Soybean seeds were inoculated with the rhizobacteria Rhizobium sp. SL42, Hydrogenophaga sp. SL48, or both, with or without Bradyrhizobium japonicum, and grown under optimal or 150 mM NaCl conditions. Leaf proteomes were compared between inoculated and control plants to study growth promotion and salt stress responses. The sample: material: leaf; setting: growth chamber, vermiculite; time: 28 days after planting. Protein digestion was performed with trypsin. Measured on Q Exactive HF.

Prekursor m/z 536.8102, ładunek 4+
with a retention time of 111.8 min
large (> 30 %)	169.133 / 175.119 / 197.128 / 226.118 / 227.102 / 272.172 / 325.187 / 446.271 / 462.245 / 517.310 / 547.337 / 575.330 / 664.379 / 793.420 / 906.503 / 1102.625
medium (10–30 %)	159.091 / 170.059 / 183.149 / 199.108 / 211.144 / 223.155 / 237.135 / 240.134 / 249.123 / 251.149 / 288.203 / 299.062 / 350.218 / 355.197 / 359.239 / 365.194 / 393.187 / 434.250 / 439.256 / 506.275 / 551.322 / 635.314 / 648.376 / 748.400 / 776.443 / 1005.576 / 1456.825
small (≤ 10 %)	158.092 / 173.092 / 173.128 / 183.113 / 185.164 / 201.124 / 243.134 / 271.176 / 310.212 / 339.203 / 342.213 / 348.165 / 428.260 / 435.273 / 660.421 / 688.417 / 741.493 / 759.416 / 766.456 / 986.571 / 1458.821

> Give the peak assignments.
158.092: y1-NH3; 169.133: int(PV-CO); 175.119: y1; 183.149: a2; 197.128: int(PV); 199.108: int(PE-CO); 211.144: b2; 223.155: int(HI-CO); 226.118: int(PQ); 227.102: int(PE); 237.135: int(VH); 243.134: int(LE); 251.149: int(HI); 271.176: y2-NH3; 288.203: y2; 310.212: int(PVL); 325.187: int(PQV); 339.203: b3; 342.213: y3-NH3; 350.218: int(VHI); 355.197: int(PEK); 359.239: y3; 365.194: int(QVH); 428.260: y4-H2O; 439.256: int(PVLE); 446.271: y4; 462.245: int(PQVH); 517.310: y5; 547.337: a5; 551.322: int(PEKPV); 575.330: b5; 660.421: a6; 664.379: y6; 688.417: b6; 776.443: y14-H2O²⁺; 793.420: y7; 906.503: y8; 1005.576: y9; 1102.625: y10; 1456.825: y13

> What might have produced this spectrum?
IPQVHIPEKPVLEFASALR
Confidence: high

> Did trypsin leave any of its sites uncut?
There are none.